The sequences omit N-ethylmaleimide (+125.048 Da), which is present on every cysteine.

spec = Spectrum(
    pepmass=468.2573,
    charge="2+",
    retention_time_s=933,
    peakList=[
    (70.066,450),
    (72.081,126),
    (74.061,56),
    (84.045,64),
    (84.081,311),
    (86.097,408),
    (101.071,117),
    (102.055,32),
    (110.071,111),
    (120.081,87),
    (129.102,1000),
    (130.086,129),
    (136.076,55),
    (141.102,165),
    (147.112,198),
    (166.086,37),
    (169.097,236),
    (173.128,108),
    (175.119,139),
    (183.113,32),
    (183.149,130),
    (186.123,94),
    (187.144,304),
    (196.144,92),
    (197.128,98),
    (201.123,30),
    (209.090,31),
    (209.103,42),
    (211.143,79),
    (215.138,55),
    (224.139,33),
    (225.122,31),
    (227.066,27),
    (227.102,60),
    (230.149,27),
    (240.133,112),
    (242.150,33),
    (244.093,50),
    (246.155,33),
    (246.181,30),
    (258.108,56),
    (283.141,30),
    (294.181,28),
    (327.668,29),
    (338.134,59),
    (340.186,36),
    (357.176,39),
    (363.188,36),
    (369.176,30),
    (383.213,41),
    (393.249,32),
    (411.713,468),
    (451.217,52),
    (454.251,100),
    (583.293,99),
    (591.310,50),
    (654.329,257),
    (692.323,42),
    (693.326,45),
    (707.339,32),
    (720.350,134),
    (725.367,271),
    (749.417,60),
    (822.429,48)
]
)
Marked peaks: {"y1 +R": 175.119, "y2 +A": 246.155, "y3 +H": 383.213, "y4 +A": 454.251, "y5 +E": 583.293, "y6 +A": 654.329, "y6++": 327.668, "y7 +A": 725.367, "y7++": 363.188, "y8++ +P": 411.713, "b2 +LP": 211.143, "a2": 183.149, "int. PAA": 240.133, "int. PAAE": 369.176, "Imm-P": 70.066, "Imm-E-H2O": 84.045, "Imm-L/I": 86.097, "Imm-E": 102.055, "Imm-H": 110.071}
Peptide matches:
1) LPAAEAHAR [0.99]
Mods: none
Formula: C40H66N14O12
Theoretical neutral mass: 934.4985 Da
Mass error: +1.7 ppm
Explained intensity: 39%
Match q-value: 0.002
From protein: Tripartite motif-containing protein 72 (Trim72, A0JPQ4)
Residues: 120-128
Taxon: Rattus norvegicus
Peptide ends: one end was not made by the enzyme
Residues the ladder does not order: none

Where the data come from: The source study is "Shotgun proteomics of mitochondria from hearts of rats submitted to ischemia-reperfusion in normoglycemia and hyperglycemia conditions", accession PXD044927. Sample organism: Rattus norvegicus. Digestion: trypsin. Data acquired on Q Exactive HF.